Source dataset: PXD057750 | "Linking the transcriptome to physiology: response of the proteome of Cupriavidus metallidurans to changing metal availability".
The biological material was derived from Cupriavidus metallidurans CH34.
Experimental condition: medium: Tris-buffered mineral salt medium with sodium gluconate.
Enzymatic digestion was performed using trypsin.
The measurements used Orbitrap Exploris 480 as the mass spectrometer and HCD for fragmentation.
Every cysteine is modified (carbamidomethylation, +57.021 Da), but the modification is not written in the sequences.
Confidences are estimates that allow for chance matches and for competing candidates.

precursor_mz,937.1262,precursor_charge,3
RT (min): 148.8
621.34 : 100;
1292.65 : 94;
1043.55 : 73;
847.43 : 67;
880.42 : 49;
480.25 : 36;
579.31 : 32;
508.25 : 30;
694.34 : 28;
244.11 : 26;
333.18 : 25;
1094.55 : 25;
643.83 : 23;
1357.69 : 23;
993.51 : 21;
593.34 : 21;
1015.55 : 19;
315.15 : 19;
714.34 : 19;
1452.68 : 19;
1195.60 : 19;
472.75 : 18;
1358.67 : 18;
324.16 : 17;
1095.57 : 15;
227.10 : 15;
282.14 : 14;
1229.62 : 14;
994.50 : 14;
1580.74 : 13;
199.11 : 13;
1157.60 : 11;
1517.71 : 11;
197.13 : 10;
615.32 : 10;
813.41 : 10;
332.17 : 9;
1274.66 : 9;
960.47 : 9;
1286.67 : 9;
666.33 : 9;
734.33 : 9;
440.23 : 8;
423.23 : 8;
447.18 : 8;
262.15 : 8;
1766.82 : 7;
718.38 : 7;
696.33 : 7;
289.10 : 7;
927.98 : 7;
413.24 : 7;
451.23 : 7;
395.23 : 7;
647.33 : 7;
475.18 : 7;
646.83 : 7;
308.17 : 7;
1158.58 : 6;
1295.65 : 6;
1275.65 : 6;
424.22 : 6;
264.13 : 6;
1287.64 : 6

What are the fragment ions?
y3 = 333.18; y4 = 480.25; y5 = 579.31; y6 = 694.34; y7 = 880.42; y8 = 993.51; y9 = 1094.55; y10 = 1195.60; y11 = 1292.65; y11^2 = 646.83; y12 = 1452.68; y14 = 1580.74; y15 = 1766.82; b4 = 451.23; b5 = 508.25; b6 = 621.34; b7 = 718.38; b8 = 847.43; b8^2 = 424.22; b9^2 = 472.75; b10 = 1043.55; b11 = 1229.62; b11^2 = 615.32; b12^2 = 643.83; b13 = 1357.69; b14 = 1517.71; a6 = 593.34; a10 = 1015.55; PV internal = 197.13; PT internal = 199.11; PE internal = 227.10; WG internal = 244.11; GAC internal = 289.10; HGL internal = 308.17; WGA internal = 315.15; PEP internal = 324.16; PTTL internal = 413.24; PVWG internal = 440.23; WGAC internal = 475.18; PTTLWD internal = 714.34; y11^2 13C = 647.33

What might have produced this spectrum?
1. LAEHGLPEPVWGACPTTLWDVFGEK: 0.99